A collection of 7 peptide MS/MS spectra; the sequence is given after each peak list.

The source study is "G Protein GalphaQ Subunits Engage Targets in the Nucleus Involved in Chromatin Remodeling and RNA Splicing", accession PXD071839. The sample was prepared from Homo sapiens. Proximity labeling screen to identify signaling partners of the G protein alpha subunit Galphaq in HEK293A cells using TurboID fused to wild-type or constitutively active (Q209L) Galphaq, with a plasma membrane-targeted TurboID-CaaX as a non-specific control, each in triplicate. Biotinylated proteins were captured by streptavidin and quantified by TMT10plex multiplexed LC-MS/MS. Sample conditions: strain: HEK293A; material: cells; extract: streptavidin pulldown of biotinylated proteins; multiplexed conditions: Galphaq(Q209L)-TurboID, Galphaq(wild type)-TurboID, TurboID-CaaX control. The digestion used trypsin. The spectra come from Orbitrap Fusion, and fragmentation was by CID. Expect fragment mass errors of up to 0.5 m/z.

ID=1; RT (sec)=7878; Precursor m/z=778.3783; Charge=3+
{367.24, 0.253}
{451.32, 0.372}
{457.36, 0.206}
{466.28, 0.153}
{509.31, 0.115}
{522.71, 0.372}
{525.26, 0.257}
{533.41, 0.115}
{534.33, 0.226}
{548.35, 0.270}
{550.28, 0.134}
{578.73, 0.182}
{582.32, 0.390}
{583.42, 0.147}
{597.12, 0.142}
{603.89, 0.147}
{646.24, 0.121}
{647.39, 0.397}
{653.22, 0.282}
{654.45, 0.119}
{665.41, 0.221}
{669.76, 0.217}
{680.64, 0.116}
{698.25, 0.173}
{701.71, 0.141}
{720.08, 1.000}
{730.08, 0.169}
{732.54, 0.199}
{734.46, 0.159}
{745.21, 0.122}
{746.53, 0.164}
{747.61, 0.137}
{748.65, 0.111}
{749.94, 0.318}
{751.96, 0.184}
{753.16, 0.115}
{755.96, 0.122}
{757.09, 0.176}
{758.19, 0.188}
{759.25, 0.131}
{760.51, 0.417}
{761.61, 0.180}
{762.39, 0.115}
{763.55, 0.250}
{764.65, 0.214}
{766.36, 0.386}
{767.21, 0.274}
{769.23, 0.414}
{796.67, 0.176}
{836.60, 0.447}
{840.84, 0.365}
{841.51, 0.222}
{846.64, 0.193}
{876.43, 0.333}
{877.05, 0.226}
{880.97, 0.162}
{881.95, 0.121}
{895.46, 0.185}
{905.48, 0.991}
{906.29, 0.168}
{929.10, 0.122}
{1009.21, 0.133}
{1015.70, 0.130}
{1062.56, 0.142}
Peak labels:
- y4+, 582.32
- y5+, 653.22
- y6+, 766.36
- y7+, 895.46
- b7+, 1062.56
- b10++, 720.08
- b12++, 840.84
- b13++, 876.43
- b15++, 1015.70
- y4+ iso1, 583.42
Possible identities:
#1 (+304.21)-DAQQTTLMNMEIADYER: strong
PTMs: a TMTpro tag on the N-terminus
Neutral mass: 2332.113 Da
Residues the ladder does not order: D1-L7, M8-M10, D14-Y15, E16-R17

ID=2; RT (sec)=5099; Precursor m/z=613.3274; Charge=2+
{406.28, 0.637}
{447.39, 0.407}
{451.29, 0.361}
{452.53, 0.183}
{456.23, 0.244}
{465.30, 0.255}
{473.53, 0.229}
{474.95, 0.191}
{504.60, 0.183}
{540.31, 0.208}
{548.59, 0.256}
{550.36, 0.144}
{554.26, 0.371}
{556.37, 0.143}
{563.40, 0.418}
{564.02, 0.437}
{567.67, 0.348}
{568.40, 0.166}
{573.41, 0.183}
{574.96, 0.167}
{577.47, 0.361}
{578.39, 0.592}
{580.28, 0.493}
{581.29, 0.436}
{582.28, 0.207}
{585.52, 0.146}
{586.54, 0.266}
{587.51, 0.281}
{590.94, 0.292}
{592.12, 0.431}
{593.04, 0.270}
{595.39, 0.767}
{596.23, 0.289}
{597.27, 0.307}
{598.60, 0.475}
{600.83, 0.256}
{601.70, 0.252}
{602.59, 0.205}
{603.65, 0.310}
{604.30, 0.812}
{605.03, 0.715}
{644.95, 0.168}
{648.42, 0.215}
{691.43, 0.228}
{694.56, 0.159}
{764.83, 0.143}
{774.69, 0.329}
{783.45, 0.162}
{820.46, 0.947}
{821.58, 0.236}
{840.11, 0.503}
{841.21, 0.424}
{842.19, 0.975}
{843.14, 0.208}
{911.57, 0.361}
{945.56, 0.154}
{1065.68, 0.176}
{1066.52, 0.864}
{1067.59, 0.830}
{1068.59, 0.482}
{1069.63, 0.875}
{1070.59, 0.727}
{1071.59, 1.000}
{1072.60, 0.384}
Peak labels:
- y4+, 406.28
- y6+, 648.42
- b1+, 465.30
- b2+, 578.39
- b3+, 691.43
- b4+, 820.46
- a2+, 550.36
- precursor-H2O++, 604.30
- b4+ iso1, 821.58
Possible identities:
#1 (+304.21)-C(+57.02)LLEGSSR: strong
PTMs: a TMTpro tag on the N-terminus and carbamidomethylation on C1
Neutral mass: 1224.640 Da
Residues the ladder does not order: G5-R8

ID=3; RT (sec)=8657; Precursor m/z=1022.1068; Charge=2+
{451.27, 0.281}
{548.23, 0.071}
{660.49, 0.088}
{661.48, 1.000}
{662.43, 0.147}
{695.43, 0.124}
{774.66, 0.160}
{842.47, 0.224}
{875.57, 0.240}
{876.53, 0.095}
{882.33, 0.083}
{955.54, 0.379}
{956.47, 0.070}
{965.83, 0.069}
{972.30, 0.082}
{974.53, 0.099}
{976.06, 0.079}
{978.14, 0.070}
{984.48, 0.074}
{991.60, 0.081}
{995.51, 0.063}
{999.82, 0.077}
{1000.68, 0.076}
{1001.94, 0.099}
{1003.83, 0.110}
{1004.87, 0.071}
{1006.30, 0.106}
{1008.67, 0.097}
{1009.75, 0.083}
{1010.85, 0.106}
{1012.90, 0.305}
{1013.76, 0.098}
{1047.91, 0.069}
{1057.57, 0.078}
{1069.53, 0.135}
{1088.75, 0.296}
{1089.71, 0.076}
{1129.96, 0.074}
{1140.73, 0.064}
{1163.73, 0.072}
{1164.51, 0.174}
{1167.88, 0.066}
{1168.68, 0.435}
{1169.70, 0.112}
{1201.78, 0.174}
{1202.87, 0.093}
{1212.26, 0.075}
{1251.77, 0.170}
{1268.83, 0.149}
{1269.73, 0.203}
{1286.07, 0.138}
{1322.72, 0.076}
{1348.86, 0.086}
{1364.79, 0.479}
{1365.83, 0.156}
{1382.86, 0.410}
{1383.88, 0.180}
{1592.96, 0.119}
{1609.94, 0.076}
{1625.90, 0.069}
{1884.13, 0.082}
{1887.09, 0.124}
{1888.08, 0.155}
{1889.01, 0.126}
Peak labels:
- y1+, 451.27
- y3+, 661.48
- y4+, 774.66
- y5+, 875.57
- y8+, 1088.75
- y9+, 1201.78
- y10+, 1348.86
- y12+, 1609.94
- b2+, 548.23
- b3+, 695.43
- b4+, 842.47
- b5+, 955.54
- b7+, 1069.53
- b8+, 1168.68
- b9+, 1269.73
- b10+, 1382.86
- b12+, 1592.96
- b6-NH3+, 995.51
- b9-H2O+, 1251.77
- b10-H2O+, 1364.79
- a8+, 1140.73
- precursor-H2O++, 1012.90
- y3+ iso1, 662.43
- y5+ iso1, 876.53
- b5+ iso1, 956.47
- y8+ iso1, 1089.71
- b8+ iso1, 1169.70
- y9+ iso1, 1202.87
- b10-H2O+ iso1, 1365.83
- b10+ iso1, 1383.88
Possible identities:
#1 (+304.21)-ENFFLGGVTLPLK(+304.21): very strong
PTMs: a TMTpro tag on the N-terminus and a TMTpro tag on K13
Neutral mass: 2042.199 Da
Residues the ladder does not order: P11-L12

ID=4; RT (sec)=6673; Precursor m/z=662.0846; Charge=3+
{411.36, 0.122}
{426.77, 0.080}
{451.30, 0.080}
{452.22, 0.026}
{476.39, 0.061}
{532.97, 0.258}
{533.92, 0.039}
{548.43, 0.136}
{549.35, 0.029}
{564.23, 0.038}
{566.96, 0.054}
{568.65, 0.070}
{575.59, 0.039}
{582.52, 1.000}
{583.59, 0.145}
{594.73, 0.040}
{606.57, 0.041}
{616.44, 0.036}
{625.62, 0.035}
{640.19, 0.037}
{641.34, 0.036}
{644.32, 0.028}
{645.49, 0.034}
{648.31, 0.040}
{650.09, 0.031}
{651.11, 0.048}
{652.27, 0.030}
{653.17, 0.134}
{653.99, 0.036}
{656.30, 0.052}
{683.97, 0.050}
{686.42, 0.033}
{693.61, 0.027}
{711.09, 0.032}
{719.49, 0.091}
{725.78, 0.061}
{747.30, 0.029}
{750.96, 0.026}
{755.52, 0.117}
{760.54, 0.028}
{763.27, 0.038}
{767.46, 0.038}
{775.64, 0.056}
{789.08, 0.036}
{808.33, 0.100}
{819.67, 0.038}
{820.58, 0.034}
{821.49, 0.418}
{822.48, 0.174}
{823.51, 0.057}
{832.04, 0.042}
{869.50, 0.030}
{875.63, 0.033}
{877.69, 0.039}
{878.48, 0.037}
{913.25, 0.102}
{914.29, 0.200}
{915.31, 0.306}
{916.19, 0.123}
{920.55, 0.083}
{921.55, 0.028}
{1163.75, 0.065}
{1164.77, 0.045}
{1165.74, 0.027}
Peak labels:
- y1+, 451.30
- y4+, 821.49
- y4++, 411.36
- y5+, 920.55
- y7++, 566.96
- b4++, 532.97
- b5+, 1163.75
- b5++, 582.52
- b7++, 711.09
- b8++, 767.46
- y1+ iso1, 452.22
- y4+ iso1, 822.48
- y5+ iso1, 921.55
- b5+ iso1, 1164.77
Possible identities:
#1 (+304.21)-K(+304.21)DVLVPC(+57.02)LK(+304.21): very strong
PTMs: a TMTpro tag on the N-terminus, a TMTpro tag on K1, carbamidomethylation on C7 and a TMTpro tag on K9
Neutral mass: 1983.232 Da
Residues the ladder does not order: K1-D2, V3-L4, P6-C7

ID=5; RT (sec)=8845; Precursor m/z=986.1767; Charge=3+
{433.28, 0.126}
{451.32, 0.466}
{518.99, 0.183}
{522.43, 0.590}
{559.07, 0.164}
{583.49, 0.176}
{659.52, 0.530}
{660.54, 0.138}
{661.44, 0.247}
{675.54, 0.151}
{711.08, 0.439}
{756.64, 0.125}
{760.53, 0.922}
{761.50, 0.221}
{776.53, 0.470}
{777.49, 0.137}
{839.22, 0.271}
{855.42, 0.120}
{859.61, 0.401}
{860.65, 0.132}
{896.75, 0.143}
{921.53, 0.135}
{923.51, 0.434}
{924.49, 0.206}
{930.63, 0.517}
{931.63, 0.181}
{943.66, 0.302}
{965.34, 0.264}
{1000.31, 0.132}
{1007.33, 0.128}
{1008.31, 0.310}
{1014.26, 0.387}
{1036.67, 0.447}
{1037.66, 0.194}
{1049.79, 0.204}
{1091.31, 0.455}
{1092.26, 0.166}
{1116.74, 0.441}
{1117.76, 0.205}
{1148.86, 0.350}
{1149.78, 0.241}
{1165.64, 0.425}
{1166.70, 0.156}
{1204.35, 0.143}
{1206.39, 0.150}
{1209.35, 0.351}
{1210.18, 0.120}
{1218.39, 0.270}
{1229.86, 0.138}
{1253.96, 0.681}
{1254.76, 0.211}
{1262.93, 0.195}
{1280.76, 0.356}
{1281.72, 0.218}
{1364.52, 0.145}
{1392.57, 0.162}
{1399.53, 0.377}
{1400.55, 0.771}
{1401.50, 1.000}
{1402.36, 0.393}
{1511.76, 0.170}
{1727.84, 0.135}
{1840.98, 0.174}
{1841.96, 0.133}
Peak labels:
- y1+, 451.32
- y2+, 522.43
- y3+, 659.52
- y4+, 760.53
- y5+, 859.61
- y6+, 930.63
- y7+, 1116.74
- y7++, 559.07
- y8+, 1229.86
- y12++, 839.22
- y13++, 896.75
- y16++, 1091.31
- y17++, 1148.86
- y18++, 1206.39
- y19++, 1262.93
- b1+, 433.28
- b3+, 661.44
- b4+, 776.53
- b5+, 923.51
- b6+, 1036.67
- b6++, 518.99
- b7+, 1165.64
- b7++, 583.49
- b8+, 1280.76
- b10+, 1511.76
- b10++, 756.64
- b12+, 1727.84
- b13+, 1840.98
- b14++, 1014.26
- b15++, 1049.79
- b18++, 1218.39
- b19++, 1253.96
- b12-H2O++, 855.42
- b18-H2O++, 1209.35
- y3+ iso1, 660.54
- y4+ iso1, 761.50
- b4+ iso1, 777.49
- y5+ iso1, 860.65
- b5+ iso1, 924.49
- y6+ iso1, 931.63
- b6+ iso1, 1037.66
- y7+ iso1, 1117.76
- b7+ iso1, 1166.70
- b8+ iso1, 1281.72
- b13+ iso1, 1841.96
Possible identities:
#1 (+304.21)-QLDDFLEDC(+57.02)ASELWAVTHAK(+304.21): very strong
PTMs: a TMTpro tag on the N-terminus, carbamidomethylation on C9 and a TMTpro tag on K20
Neutral mass: 2955.508 Da
Residues the ladder does not order: C9-A10, S11-E12

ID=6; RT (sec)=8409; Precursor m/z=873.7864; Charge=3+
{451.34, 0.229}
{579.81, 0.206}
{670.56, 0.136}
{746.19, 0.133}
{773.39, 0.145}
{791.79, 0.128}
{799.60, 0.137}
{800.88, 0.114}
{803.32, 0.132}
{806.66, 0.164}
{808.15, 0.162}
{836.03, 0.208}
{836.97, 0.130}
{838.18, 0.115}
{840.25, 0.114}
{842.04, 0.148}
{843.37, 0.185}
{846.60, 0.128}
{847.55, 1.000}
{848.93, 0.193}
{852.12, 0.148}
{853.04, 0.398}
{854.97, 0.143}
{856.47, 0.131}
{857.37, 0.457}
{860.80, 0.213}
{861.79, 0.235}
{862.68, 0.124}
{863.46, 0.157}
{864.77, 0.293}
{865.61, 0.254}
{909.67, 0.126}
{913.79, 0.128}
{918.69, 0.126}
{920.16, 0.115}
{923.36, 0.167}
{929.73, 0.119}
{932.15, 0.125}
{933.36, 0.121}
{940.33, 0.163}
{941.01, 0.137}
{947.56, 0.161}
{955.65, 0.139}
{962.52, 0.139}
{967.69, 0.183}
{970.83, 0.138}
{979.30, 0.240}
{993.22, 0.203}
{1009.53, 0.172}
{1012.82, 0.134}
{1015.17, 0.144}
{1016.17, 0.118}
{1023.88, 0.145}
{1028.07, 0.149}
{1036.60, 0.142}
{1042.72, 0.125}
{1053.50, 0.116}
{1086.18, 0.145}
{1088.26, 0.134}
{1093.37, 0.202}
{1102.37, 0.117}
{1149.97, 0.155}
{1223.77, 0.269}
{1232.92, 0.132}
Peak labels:
- b8++, 579.81
- b12++, 800.88
- b16++, 1036.60
- b17++, 1093.37
Possible identities:
#1 (+304.21)-GHLDSMNVSLNQEDLNLLFR: strong
PTMs: a TMTpro tag on the N-terminus
Neutral mass: 2618.337 Da
Residues the ladder does not order: G1-V8, S9-Q12, E13-N16, L18-R20

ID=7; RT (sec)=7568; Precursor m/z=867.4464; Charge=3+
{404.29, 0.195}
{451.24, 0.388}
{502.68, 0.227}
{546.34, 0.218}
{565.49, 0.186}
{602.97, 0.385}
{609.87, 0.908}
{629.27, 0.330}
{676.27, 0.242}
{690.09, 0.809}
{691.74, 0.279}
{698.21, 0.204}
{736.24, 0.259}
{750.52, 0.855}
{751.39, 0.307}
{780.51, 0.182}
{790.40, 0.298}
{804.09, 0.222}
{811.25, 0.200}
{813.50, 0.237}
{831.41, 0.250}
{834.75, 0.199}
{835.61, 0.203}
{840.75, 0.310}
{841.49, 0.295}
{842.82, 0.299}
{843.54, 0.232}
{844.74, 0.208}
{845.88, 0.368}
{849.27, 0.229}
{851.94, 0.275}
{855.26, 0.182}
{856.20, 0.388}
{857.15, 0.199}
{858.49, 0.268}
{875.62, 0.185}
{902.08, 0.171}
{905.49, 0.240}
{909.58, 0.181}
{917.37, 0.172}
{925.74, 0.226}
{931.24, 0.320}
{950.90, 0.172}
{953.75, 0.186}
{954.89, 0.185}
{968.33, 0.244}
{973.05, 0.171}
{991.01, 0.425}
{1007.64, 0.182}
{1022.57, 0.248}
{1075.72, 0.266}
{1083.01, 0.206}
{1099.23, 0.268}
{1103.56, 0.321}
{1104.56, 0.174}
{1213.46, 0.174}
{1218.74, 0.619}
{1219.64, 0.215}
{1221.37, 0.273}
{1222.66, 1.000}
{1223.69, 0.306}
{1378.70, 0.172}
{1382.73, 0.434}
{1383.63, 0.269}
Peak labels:
- y1+, 451.24
- y4+, 750.52
- y6+, 1007.64
- y9+, 1218.74
- y9++, 609.87
- y10+, 1378.70
- y10++, 690.09
- y12++, 790.40
- y18++, 1099.23
- b1+, 404.29
- b6+, 875.62
- b7+, 1022.57
- b9+, 1222.66
- b10+, 1382.73
- b18++, 1075.72
- b9-H2O++, 602.97
- y4+ iso1, 751.39
- y9+ iso1, 1219.64
- b9+ iso1, 1223.69
- b10+ iso1, 1383.63
Possible identities:
#1 (+304.21)-VPDSATFSIC(+57.02)PGGEQPAMK(+304.21): strong
PTMs: a TMTpro tag on the N-terminus, carbamidomethylation on C10 and a TMTpro tag on K19
Neutral mass: 2599.317 Da
Residues the ladder does not order: P2-T6, S8-I9, P11-G13, E14-Q15, P16-M18